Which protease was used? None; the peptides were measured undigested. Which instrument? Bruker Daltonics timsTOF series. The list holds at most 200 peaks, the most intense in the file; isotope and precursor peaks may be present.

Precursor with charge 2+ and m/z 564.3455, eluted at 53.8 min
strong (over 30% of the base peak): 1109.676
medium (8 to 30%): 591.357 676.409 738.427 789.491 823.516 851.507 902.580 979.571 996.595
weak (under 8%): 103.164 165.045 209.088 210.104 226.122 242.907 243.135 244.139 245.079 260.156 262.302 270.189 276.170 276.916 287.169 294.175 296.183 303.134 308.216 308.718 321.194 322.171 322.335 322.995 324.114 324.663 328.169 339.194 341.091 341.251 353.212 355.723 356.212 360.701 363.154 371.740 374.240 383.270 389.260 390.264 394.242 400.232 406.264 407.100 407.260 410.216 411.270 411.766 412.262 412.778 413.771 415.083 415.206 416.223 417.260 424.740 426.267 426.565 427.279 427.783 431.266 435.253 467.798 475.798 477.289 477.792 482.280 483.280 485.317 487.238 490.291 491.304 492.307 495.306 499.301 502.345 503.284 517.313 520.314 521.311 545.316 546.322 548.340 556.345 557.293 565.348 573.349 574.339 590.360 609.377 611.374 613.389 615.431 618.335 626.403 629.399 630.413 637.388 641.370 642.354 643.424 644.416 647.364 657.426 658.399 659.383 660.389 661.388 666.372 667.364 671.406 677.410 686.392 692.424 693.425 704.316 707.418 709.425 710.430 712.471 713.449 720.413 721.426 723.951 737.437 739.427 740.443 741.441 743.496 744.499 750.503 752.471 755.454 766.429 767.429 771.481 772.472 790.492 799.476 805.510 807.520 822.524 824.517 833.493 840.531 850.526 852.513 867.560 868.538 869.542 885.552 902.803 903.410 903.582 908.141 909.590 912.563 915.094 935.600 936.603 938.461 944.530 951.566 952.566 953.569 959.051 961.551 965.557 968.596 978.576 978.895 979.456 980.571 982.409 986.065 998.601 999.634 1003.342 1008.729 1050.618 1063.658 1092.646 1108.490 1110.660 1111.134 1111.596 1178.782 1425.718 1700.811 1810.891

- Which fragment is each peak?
  b_2-NH3 209.088
y_2-NH3 243.135
y_2-NH3+i 244.139
y_2 260.156
int. LR 270.189
b_5-NH3^2 296.183
b_3-H2O 321.194
b_3-NH3 322.171
y_3-NH3 356.212
int. ILR 383.270
int. LRF 417.260
b_8-NH3^2 490.291
y_4-NH3 503.284
y_4 520.314
int. RFLQ 545.316
int. RFLQ+i 546.322
b_5-NH3 591.357
y_5-NH3 659.383
y_5-NH3+i 660.389
y_5 676.409
y_5+i 677.410
b_6-H2O 737.437
b_6-NH3 738.427
b_6-NH3+i 739.427
b_6 755.454
y_6-NH3 772.472
y_6 789.491
y_6+i 790.492
a_7 840.531
b_7-H2O 850.526
b_7-NH3 851.507
b_7-NH3+i 852.513
b_7 868.538
b_7+i 869.542
y_7-NH3 885.552
y_7 902.580
y_7+i 903.582
a_8 968.596
b_8-H2O 978.576
b_8-NH3 979.571
b_8-NH3+i 980.571
b_8 996.595
y_8 999.634

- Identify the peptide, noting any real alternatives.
  QPILRFLQL
Confidence in the match: near certain
Alternative assignments: none

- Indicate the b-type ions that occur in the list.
  b6, b7 and b8.

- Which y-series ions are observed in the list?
  y2, y4, y5, y6, y7 and y8.

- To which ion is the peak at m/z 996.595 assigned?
  The peak at m/z 996.595 comes from b_8, that is, the first 8 residues (QPILRFLQ), charge 1+.

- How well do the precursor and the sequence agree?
  Referenced to the computed m/z of 564.3504, the error is -8.7 ppm.